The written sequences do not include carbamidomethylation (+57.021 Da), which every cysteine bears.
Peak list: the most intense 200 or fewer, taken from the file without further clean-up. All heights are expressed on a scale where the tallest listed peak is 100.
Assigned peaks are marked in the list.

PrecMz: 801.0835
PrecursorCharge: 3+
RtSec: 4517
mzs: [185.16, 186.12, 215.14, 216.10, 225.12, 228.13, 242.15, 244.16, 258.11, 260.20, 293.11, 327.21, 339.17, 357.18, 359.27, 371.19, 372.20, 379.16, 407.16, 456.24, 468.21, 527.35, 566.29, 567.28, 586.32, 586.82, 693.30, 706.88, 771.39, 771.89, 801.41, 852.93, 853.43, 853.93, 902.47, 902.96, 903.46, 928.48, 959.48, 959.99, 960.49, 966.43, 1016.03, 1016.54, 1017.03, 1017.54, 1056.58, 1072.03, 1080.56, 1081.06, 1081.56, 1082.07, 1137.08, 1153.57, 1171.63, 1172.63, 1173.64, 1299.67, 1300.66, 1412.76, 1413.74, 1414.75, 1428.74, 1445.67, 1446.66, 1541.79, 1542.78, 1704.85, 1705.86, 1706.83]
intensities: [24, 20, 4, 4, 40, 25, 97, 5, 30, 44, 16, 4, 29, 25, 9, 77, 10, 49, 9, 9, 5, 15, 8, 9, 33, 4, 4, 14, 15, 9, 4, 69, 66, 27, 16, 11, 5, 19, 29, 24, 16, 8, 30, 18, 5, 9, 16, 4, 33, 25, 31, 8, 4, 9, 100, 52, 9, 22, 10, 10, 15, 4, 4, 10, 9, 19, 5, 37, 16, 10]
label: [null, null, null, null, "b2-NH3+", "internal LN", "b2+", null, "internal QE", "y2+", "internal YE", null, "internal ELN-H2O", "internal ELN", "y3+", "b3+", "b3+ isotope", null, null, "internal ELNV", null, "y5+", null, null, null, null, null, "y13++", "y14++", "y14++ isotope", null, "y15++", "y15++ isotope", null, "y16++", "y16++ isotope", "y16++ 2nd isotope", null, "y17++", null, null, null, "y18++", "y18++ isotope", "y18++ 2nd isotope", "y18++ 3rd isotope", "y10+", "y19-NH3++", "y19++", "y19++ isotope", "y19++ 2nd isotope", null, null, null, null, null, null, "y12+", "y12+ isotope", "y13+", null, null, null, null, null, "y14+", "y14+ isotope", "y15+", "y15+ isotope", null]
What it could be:
  IQELNVYELNEGDRNSPAVLK | 99%
Explained intensity: 65%
Protein's organism: Arabidopsis thaliana
Observed mass: 2400.229 Da

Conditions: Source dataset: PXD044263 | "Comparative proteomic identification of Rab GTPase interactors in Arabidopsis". The material is from Arabidopsis thaliana. Sample conditions: strain: Col-0; material: roots; treatment: naphthyl acetic acid; dose: 5 µM; time: 3 days after treatment (17 days growth); medium: 0.3x Murashige and Skoog, 1% sucrose, liquid; extract: anti-GFP co-immunoprecipitation of crosslinked microsomes. Peptides were generated by digestion with trypsin. The instrument in this experiment was Q Exactive.